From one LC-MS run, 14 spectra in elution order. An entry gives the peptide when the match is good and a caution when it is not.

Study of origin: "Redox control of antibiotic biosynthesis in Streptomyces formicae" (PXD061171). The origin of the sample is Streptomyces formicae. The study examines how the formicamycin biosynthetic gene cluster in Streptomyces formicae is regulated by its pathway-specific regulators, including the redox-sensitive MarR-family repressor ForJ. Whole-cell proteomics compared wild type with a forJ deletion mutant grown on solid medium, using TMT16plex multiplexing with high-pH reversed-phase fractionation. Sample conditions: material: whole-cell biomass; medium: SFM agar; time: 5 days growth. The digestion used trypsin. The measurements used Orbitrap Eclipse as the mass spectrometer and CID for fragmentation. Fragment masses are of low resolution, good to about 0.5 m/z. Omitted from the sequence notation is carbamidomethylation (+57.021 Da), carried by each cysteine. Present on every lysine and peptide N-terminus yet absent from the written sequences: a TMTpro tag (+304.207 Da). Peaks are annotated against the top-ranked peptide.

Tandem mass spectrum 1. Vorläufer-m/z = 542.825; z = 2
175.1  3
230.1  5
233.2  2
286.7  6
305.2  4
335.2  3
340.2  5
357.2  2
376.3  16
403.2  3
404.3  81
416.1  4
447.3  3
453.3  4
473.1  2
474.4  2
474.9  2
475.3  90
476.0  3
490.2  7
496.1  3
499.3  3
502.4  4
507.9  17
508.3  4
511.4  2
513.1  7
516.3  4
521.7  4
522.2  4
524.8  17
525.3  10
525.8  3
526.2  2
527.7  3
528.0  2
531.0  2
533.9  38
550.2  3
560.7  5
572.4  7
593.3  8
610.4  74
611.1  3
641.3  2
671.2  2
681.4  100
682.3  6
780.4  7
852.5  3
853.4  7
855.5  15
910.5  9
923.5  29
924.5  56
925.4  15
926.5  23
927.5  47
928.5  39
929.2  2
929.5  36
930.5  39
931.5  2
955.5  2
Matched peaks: 175.1 = y1, 376.3 = a1, 404.3 = b1, 416.1 = y4, 447.3 = a2, 475.3 = b2, 533.9 = p-18^2, 572.4 = b3, 593.3 = y6-17, 610.4 = y6, 681.4 = y7, 682.3 = y7 isotope, 853.4 = b6, 910.5 = b7
Suggested sequence: VAPPPSGR, confident
Monoisotopic mass: 1083.6361 Da | Matched intensity: 49% | Protein match: Putative transcriptional regulator of N-Acetylglucosamine utilization, GntR family (KY5_0695c, A0A291Q2G1) | Organism: Streptomyces formicae

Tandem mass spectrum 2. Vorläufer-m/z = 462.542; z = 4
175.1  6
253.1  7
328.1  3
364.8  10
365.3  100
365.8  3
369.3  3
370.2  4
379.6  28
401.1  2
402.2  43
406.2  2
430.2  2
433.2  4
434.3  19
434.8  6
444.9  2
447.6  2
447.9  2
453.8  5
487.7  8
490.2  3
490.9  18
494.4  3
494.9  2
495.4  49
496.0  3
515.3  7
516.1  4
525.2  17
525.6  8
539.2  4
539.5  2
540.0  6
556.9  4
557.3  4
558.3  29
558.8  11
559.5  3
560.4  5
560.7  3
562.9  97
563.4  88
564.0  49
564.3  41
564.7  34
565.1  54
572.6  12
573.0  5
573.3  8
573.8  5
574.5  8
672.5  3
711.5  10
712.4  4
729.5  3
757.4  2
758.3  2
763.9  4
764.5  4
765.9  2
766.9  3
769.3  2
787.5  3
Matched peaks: 175.1 = y1, 434.3 = y7^2, 490.9 = b3^2, 515.3 = y4, 558.3 = b9^3, 711.5 = y6, 712.4 = y6 isotope
Suggested sequence: KQDRPVQLVR, leaning

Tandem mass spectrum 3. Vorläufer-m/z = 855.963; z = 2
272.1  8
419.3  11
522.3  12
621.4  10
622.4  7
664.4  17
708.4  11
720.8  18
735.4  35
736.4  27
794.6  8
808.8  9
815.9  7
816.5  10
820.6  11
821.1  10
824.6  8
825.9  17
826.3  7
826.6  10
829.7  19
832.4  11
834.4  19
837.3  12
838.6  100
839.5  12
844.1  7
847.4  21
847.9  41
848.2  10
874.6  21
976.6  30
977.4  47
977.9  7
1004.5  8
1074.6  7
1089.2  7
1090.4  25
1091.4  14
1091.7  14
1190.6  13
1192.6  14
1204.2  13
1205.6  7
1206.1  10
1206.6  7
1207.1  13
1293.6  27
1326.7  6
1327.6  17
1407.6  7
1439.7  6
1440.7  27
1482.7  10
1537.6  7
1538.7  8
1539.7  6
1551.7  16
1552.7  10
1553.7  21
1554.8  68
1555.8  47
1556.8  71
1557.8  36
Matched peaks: 272.1 = y2, 419.3 = b1, 522.3 = y4, 621.4 = y5 or b3, 708.4 = y6, 735.4 = b4, 832.4 = b5, 847.9 = p-17^2, 976.6 = y9, 1090.4 = b8 or y10, 1326.7 = b10, 1439.7 = b11
Suggested sequence: NTTNPGNSVHLPR, fairly confident
Monoisotopic mass: 1709.9134 Da | Matched intensity: 18% | Protein match: D-alanyl-D-alanine carboxypeptidase (KY5_7901, A0A291QMI9) | Organism: Streptomyces formicae

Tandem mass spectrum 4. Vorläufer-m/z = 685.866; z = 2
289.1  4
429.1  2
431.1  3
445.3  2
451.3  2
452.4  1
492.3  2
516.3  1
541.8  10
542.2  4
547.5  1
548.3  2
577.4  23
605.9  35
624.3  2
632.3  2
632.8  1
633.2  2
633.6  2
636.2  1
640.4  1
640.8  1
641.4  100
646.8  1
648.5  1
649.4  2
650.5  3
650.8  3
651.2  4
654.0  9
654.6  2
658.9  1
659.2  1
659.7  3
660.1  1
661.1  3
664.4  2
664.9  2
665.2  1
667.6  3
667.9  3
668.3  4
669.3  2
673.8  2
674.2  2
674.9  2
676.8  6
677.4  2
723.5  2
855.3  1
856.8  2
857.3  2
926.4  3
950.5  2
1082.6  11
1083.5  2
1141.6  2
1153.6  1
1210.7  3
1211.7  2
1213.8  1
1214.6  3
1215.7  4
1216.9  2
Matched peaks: 289.1 = y4, 650.5 = b3-17, 676.8 = p-18^2, 926.4 = b6, 1082.6 = b8, 1083.5 = b8 isotope, 1210.7 = b10, 1211.7 = b10 isotope
Suggested sequence: FSQSTAGVAGAA, fairly confident
Monoisotopic mass: 1369.7162 Da | Matched intensity: 11% | Protein match: Integrin-like protein (KY5_0758c, A0A291Q2R0) | Organism: Streptomyces formicae

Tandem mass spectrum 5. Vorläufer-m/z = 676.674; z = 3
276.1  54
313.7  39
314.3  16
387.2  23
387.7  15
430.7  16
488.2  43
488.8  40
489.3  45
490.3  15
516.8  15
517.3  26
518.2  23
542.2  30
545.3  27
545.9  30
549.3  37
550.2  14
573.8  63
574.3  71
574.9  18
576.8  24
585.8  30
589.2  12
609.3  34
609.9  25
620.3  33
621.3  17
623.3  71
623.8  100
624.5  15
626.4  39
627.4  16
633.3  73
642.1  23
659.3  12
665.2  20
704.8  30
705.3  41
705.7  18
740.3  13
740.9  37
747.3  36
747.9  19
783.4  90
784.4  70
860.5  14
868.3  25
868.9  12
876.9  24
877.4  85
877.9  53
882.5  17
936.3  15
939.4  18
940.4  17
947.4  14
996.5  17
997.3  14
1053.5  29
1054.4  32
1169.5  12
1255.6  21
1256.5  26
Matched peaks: 276.1 = y2, 313.7 = b3^2, 387.2 = b4^2, 430.7 = b5^2, 488.2 = b6^2, 489.3 = b2, 490.3 = b2 isotope, 516.8 = b7^2, 545.3 = b8^2, 549.3 = y5, 550.2 = y5 isotope, 573.8 = b9^2, 620.3 = y6, 621.3 = y6 isotope, 623.3 = b10^2, 626.4 = b3, 627.4 = b3 isotope, 705.3 = b11^2, 740.9 = b12^2, 783.4 = y7, 860.5 = b5, 877.4 = b15^2, 882.5 = y8, 939.4 = y9, 996.5 = y10, 1053.5 = y11, 1255.6 = y13
Suggested sequence: ALHFSN[Deamidated]GGGVYAGTDTR, confident
Monoisotopic mass: 2027.0033 Da | Matched intensity: 47% | Protein match: non-specific serine/threonine protein kinase (KY5_2389c, A0A291Q7F2) | Organism: Streptomyces formicae

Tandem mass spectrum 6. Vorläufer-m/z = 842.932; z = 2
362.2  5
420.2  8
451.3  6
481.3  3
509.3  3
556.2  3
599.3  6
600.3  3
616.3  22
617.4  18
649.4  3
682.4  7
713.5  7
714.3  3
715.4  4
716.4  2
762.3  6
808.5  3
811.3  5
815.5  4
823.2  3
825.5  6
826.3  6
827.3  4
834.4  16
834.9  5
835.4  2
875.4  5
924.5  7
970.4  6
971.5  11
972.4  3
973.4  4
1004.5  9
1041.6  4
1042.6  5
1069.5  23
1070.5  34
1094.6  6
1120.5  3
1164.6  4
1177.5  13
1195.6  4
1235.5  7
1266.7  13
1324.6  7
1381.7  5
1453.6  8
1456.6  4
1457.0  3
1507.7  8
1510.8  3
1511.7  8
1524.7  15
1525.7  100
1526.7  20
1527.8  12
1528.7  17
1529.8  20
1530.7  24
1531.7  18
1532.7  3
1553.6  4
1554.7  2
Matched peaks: 362.2 = b1, 481.3 = a2, 509.3 = b2, 599.3 = y6-17, 600.3 = y6-17 isotope, 616.3 = y6, 713.5 = b4, 714.3 = b4 isotope, 715.4 = y7, 716.4 = y7 isotope, 970.4 = b6, 1041.6 = a7, 1069.5 = b7, 1381.7 = b11, 1510.8 = b12
Suggested sequence: GFGFEQVPGSAER, fairly confident
Monoisotopic mass: 1683.8541 Da | Matched intensity: 17% | Protein match: Zinc carboxypeptidase (KY5_1872c, A0A291Q522) | Organism: Streptomyces formicae

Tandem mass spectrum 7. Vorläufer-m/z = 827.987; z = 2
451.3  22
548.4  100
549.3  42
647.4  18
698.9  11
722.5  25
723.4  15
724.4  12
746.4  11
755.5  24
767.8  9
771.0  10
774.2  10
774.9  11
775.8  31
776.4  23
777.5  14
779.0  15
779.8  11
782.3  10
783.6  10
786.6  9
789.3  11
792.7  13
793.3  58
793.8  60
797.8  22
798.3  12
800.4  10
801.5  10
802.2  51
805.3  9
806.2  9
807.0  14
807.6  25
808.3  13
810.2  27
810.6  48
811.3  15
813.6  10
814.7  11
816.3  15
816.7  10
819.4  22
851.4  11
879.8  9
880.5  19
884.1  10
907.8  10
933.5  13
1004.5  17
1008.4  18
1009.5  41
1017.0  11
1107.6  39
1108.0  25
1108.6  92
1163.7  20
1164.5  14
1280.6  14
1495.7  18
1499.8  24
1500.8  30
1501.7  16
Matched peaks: 451.3 = y1, 548.4 = y2, 549.3 = y2 isotope, 647.4 = y3, 776.4 = y4, 777.5 = y4 isotope, 1008.4 = b7, 1107.6 = b8
Suggested sequence: AFEAGVEVPK, tentative

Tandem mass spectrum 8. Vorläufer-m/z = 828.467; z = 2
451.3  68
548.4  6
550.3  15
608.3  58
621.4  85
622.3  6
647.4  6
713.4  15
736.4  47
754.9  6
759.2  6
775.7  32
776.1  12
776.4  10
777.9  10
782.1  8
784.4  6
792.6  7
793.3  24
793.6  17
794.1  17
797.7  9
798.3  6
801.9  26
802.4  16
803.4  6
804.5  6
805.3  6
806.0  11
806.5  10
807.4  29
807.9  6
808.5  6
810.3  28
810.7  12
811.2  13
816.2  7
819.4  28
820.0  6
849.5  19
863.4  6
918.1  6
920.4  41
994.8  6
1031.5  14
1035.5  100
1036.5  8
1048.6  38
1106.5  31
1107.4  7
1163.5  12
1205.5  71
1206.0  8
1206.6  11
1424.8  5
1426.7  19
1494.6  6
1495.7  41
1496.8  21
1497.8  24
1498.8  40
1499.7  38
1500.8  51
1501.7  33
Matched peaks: 451.3 = y1, 550.3 = y2, 608.3 = b3, 621.4 = y3, 622.3 = y3 isotope, 736.4 = b4 or y4, 807.4 = y5, 819.4 = p-18^2, 849.5 = b5, 920.4 = y6 or b6, 1031.5 = y7-17, 1035.5 = b7, 1036.5 = b7 isotope, 1048.6 = y7, 1106.5 = b8, 1107.4 = b8 isotope, 1163.5 = y8, 1205.5 = b9
Suggested sequence: GMN[Deamidated]QLADAVK, confident
Monoisotopic mass: 1654.9209 Da | Matched intensity: 50%

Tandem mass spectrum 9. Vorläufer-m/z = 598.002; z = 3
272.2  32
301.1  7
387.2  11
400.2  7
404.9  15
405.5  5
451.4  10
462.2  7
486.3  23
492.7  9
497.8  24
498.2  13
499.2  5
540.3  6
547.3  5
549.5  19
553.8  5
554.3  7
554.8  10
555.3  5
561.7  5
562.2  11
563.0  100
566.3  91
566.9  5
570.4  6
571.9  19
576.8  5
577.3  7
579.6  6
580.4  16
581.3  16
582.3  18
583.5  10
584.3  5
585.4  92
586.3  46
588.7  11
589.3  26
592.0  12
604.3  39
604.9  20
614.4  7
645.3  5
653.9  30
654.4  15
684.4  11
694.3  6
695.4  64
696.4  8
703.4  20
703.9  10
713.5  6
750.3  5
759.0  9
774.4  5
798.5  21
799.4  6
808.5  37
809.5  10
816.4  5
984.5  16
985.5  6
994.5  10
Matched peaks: 272.2 = y2, 387.2 = y3, 404.9 = b5^2, 486.3 = y4, 492.7 = y9^2, 497.8 = b7^2, 540.3 = y10-18^2, 549.5 = y10^2, 554.3 = a3, 554.8 = b8^2, 582.3 = b3, 585.4 = y5, 586.3 = y5 isotope, 592.0 = p-18^3, 604.3 = b9^2, 653.9 = b10^2, 684.4 = y6, 694.3 = b11-18^2, 695.4 = b4, 696.4 = b4 isotope, 703.4 = b11^2, 798.5 = y7, 799.4 = y7 isotope, 808.5 = b5, 984.5 = y9, 985.5 = y9 isotope, 994.5 = b7
Suggested sequence: GGYILN[Deamidated]ANVVVDPR, fairly confident
Monoisotopic mass: 1790.9851 Da | Matched intensity: 54% | Protein match: Peptidase S8/S53 domain-containing protein (KY5_5080, A0A291QEW0) | Organism: Streptomyces formicae

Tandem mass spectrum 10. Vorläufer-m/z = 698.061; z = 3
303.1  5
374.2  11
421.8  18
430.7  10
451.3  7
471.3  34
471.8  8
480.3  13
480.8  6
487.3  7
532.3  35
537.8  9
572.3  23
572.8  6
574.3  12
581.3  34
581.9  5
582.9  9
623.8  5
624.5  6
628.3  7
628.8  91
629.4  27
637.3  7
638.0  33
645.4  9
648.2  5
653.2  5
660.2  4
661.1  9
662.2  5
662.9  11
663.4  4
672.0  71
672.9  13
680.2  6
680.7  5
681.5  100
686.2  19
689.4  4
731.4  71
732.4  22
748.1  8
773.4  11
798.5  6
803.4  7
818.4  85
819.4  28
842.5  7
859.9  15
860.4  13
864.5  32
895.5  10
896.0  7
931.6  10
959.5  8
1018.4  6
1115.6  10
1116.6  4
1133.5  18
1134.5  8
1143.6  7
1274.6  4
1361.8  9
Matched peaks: 303.1 = y2, 374.2 = y3, 430.7 = b6^2, 480.3 = b7^2, 487.3 = y4, 537.8 = b8^2, 572.3 = b9-18^2, 574.3 = b3, 581.3 = b9^2, 628.8 = b10-18^2, 638.0 = b10^2, 645.4 = b4, 660.2 = y12^2, 681.5 = b11^2, 731.4 = y6, 732.4 = y6 isotope, 773.4 = b5, 803.4 = b13^2, 818.4 = y7, 819.4 = y7 isotope, 842.5 = b6-18, 859.9 = b14^2, 860.4 = b6, 895.5 = b15^2, 931.6 = y8 or a7, 959.5 = b7 or b16^2, 1018.4 = y9, 1115.6 = y10-18, 1133.5 = y10, 1134.5 = y10 isotope, 1143.6 = b9-18, 1274.6 = b10, 1361.8 = b11
Suggested sequence: VAVAQSVDSLSPFLAQR, confident
Monoisotopic mass: 2091.1649 Da | Matched intensity: 64% | Protein match: Oligopeptide ABC transporter, periplasmic oligopeptide-binding protein OppA (KY5_5861c, A0A291QGP2) | Organism: Streptomyces formicae

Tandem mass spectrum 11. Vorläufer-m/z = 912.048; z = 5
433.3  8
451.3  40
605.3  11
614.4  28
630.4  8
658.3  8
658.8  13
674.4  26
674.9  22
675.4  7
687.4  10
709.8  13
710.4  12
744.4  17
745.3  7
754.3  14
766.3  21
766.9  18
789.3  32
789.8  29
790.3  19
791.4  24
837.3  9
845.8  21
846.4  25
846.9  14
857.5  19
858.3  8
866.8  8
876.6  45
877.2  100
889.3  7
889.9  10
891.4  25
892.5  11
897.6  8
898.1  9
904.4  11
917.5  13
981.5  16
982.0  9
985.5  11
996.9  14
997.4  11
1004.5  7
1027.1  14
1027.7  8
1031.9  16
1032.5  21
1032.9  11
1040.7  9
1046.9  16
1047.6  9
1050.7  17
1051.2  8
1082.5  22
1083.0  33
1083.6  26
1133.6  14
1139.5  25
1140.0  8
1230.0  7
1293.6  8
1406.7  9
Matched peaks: 433.3 = b1, 451.3 = y1, 614.4 = y2, 674.4 = y9^2, 709.8 = y10^2, 754.3 = b4, 789.3 = b11^2, 857.5 = y4, 858.3 = y4 isotope, 866.8 = y13^2, 917.5 = b5, 981.5 = y15^2, 985.5 = y5, 1004.5 = b6, 1083.0 = y17^2, 1133.6 = b7, 1140.0 = b19^2, 1293.6 = b8, 1406.7 = b9
Suggested sequence: QYGTYSECINGLSSGAVDALTTDDSILAGYAAQDQYK at M+2, tentative; else QYGTYSECIN[Deamidated]GLSSGAVDALTTDDSILAGYAAQDQYK at M+1, tentative
Protein match: Glutamate-binding protein of ABC transporter system (KY5_5909c, A0A291QHD0) | Organism: Streptomyces formicae

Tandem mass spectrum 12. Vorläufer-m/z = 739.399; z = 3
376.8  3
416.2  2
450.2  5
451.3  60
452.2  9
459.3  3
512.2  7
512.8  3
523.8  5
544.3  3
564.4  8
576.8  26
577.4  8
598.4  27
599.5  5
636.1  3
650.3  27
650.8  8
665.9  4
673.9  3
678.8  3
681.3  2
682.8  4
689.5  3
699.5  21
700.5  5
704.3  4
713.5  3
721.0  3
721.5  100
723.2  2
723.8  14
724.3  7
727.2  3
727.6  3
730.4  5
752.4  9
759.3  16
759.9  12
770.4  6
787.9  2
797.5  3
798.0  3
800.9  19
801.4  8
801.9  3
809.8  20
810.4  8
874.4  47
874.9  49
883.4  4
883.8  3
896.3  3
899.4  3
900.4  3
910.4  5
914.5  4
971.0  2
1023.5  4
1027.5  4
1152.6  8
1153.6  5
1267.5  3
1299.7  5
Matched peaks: 451.3 = y1, 512.2 = b6^2, 576.8 = b7^2, 598.4 = y2, 599.5 = y2 isotope, 650.3 = b3-18 or b8^2, 699.5 = y3, 700.5 = y3 isotope, 723.8 = b9^2, 752.4 = y4-18, 759.3 = b10^2, 770.4 = y4, 800.9 = b11-18^2, 809.8 = b11^2, 910.4 = b5, 1023.5 = b6, 1152.6 = b7, 1153.6 = b7 isotope, 1299.7 = b8
Suggested sequence: FTDNQIEFFATFK, confident
Monoisotopic mass: 2215.1811 Da | Matched intensity: 44% | Protein match: phospholipase C (KY5_5660, A0A291QGJ5) | Organism: Streptomyces formicae

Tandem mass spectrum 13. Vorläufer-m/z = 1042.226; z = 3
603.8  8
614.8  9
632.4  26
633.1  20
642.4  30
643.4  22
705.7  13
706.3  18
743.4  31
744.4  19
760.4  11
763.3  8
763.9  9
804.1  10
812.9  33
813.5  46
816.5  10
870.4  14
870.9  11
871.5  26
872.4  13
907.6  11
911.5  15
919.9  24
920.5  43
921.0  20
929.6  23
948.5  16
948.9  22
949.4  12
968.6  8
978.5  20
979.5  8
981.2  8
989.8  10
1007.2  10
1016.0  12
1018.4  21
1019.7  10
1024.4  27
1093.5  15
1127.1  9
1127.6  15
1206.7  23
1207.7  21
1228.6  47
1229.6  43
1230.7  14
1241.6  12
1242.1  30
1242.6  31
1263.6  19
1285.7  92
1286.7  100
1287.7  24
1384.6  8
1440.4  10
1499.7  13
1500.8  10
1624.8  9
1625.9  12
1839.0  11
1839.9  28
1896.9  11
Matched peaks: 642.4 = y6, 743.4 = y7, 744.4 = y7 isotope, 760.4 = b5, 763.3 = b12^2, 804.1 = b13-18^2, 812.9 = b13^2, 870.4 = b14^2, 871.5 = y8, 872.4 = y8 isotope, 907.6 = b6, 920.5 = b15^2, 948.5 = b16^2, 978.5 = b7, 979.5 = b7 isotope, 1007.2 = y19-18^2, 1016.0 = y19^2, 1018.4 = y9, 1093.5 = b8, 1127.6 = b19^2, 1206.7 = b9, 1207.7 = b9 isotope, 1228.6 = y11, 1229.6 = y11 isotope, 1242.1 = b21^2, 1263.6 = b10, 1285.7 = y12, 1499.7 = y14, 1500.8 = y14 isotope, 1624.8 = b13, 1839.0 = b15
Suggested sequence: VIATAFADLGFDVDVGPLFQTPAEVAR at M+1, confident
Monoisotopic mass: 3122.6613 Da | Matched intensity: 52%

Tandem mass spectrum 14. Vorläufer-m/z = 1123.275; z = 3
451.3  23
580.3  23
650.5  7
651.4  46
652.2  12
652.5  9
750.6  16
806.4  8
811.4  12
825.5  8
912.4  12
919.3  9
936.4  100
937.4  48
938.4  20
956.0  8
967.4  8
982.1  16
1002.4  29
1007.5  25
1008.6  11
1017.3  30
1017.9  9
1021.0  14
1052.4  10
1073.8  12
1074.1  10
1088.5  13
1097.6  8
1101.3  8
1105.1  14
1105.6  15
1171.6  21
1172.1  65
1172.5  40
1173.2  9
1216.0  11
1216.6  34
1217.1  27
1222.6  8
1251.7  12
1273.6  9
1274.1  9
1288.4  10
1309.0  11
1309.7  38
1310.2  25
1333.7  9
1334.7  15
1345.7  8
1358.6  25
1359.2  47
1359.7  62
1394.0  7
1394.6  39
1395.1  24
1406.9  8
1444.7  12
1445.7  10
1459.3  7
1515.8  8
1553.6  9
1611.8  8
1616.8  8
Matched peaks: 451.3 = y1, 580.3 = y2, 651.4 = y3, 750.6 = y4, 936.4 = b6 or y6, 1007.5 = y7, 1008.6 = y7 isotope, 1017.3 = b18^2, 1073.8 = b19^2, 1171.6 = b21-18^2, 1216.0 = b22^2 or y22^2, 1273.6 = b23^2, 1309.7 = b24^2, 1334.7 = y10, 1345.7 = b11, 1359.2 = b25^2, 1394.6 = b26^2, 1444.7 = b12, 1445.7 = b12 isotope, 1515.8 = b13
Suggested sequence: SDVCAVPAAGIVAEAM[Oxidation]VALTLADAVAEK at M+1, fairly confident
Monoisotopic mass: 3365.8072 Da | Matched intensity: 41% | Protein match: Chorismate synthase (aroC, A0A291Q388) | Organism: Streptomyces formicae